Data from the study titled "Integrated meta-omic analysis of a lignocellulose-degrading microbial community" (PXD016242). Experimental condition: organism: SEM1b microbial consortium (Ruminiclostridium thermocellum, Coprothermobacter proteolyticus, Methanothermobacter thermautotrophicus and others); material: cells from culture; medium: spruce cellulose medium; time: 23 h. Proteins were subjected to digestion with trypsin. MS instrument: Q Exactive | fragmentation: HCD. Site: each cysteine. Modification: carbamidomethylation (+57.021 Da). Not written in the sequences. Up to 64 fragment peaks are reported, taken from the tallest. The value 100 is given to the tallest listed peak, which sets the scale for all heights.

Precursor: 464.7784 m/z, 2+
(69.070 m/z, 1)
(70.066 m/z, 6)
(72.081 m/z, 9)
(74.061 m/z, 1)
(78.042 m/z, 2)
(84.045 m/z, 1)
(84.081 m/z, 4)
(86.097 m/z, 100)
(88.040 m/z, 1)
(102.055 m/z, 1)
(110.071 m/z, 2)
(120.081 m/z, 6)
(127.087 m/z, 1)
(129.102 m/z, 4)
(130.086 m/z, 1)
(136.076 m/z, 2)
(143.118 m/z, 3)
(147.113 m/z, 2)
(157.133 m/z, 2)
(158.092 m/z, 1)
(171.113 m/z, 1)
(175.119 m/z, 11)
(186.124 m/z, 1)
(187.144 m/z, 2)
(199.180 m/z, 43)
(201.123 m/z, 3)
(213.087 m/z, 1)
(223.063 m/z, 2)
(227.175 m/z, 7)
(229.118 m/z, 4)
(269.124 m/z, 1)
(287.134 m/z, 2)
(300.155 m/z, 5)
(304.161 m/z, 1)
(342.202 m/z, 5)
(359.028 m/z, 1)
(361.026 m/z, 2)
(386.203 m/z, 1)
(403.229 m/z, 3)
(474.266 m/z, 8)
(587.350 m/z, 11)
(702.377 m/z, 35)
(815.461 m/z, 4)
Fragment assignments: 175.12 is y1, 304.16 is y2, 403.23 is y3, 474.27 is y4, 587.35 is y5, 702.38 is y6, 815.46 is y7, 227.18 is b2, 342.20 is b3, 158.09 is y1-NH3, 287.13 is y2-NH3, 386.20 is y3-NH3, 199.18 is a2, 143.12 is internal AV-CO, 171.11 is internal AV, 201.12 is internal ID-CO, 229.12 is internal ID, 300.16 is internal DLA, 72.08 is Imm-V, 86.10 is Imm-L/I, 88.04 is Imm-D
Ranking:
1. LIDLAVQ[Deamidated]R	0.99
Modified residues: deamidation on Q7 | Mass error: +3.6 ppm | Share of listed intensity explained: 85% | Cleavages seen: 7 of 7 | Protein match: D-alanine--D-alanine ligase (ddl, A3DGS7) | Organism: Acetivibrio thermocellus | Observed mass: 927.542 Da | Order taken from the database: none